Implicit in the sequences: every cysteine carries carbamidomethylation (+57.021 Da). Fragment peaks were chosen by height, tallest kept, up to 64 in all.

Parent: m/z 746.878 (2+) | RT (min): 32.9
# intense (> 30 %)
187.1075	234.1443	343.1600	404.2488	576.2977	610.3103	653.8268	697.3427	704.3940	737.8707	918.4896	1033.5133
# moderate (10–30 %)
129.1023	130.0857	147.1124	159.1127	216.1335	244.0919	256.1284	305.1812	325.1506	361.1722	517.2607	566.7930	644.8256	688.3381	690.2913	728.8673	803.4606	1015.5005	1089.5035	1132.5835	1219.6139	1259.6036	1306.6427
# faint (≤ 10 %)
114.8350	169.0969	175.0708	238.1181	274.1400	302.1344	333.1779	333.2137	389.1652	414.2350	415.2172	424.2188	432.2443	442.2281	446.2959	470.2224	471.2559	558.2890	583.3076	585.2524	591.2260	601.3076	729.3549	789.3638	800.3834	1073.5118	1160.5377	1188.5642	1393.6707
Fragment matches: 147.11 -> y1, 234.14 -> y2, 305.18 -> y3, 404.25 -> y4, 576.30 -> y6, 704.39 -> y7, 803.46 -> y8, 918.49 -> y9, 1033.51 -> y10, 517.26 -> y10++, 1132.58 -> y11, 566.79 -> y11++, 1219.61 -> y12, 610.31 -> y12++, 1306.64 -> y13, 653.83 -> y13++, 1393.67 -> y14, 697.34 -> y14++, 187.11 -> b2, 274.14 -> b3, 361.17 -> b4, 690.29 -> b7, 789.36 -> b8, 1089.50 -> b11, 1188.56 -> b12, 1259.60 -> b13, 129.10 -> y1-H2O, 130.09 -> y1-NH3, 216.13 -> y2-H2O, 558.29 -> y6-H2O, 1015.50 -> y10-H2O, 601.31 -> y12-H2O++, 644.83 -> y13-H2O++, 688.34 -> y14-H2O++, 169.10 -> b2-H2O, 256.13 -> b3-H2O, 343.16 -> b4-H2O, 442.23 -> b5-H2O, 159.11 -> a2, 333.18 -> a4, 737.87 -> p-H2O++, 175.07 -> internal SS, 302.13 -> internal SVD, 389.17 -> internal SSVD
Top candidate: VSSSVDDVKGDVASK
Posterior probability: 0.99
Alternatives: none
Theoretical neutral mass: 1491.7417 Da
Intensity explained: 88%
Source protein: Uncharacterized protein (AXG93_684s1410, A0A176W8C0)

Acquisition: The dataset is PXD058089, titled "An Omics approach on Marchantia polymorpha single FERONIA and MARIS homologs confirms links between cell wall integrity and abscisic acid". The sample comes from Marchantia polymorpha. The sample: run type: fraction series; material: thallus with rhizoids; pooled conditions: Tak-1, Tak-2, Mpfer-1, Mpmri-1; extract: strong cation exchange fractionation; fraction: SCX fraction 5. Protease used: trypsin. The spectra come from Q Exactive Plus, and fragmentation was by HCD.